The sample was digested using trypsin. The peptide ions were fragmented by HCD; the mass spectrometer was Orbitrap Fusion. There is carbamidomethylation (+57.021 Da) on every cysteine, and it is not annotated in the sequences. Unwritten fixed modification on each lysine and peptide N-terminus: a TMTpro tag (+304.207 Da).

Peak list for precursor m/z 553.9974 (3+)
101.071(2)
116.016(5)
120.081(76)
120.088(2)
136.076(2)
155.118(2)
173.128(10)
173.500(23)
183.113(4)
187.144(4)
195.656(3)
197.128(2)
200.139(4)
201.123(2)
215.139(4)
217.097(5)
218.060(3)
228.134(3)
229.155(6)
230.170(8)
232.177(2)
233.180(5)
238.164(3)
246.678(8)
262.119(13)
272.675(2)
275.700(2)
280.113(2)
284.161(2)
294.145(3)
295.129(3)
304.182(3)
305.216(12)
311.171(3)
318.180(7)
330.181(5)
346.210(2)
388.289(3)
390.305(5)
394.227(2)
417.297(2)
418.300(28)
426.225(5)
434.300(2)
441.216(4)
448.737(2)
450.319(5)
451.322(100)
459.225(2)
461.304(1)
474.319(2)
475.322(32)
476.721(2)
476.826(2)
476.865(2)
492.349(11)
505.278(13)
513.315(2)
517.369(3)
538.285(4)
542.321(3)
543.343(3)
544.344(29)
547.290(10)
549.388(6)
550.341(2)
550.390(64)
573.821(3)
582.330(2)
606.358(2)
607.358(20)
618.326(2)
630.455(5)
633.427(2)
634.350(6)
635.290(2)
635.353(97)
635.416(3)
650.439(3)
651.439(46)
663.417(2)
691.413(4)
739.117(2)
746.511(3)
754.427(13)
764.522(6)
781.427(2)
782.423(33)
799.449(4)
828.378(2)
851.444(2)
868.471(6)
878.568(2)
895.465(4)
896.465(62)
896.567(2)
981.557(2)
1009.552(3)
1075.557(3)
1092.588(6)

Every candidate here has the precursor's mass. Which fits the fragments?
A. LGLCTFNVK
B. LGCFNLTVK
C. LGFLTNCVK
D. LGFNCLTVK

Answer B: LGCFNLTVK.

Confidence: 0.99
Matched peaks: 120.081 F immonium, 173.128 int TV-CO, 183.113 int TV-H2O, 187.144 int LT-CO, 197.128 int LT-H2O, 200.139 int NL-CO, 201.123 int TV, 215.139 int LT, 218.060 int GC, 228.134 int NL, 262.119 int FN, 275.700 y(2)^2, 305.216 intact tag, 390.305 a(1), 418.300 b(1), 434.300 y(1)-NH3, 451.322 y(1), 475.322 b(2), 550.390 y(2), 607.358 a(3), 633.427 y(3)-H2O, 635.353 b(3), 651.439 y(3), 746.511 y(4)-H2O, 754.427 a(4), 764.522 y(4), 782.423 b(4), 868.471 a(5), 878.568 y(5), 896.465 b(5), 981.557 a(6), 1009.552 b(6), 1092.588 b(7)-H2O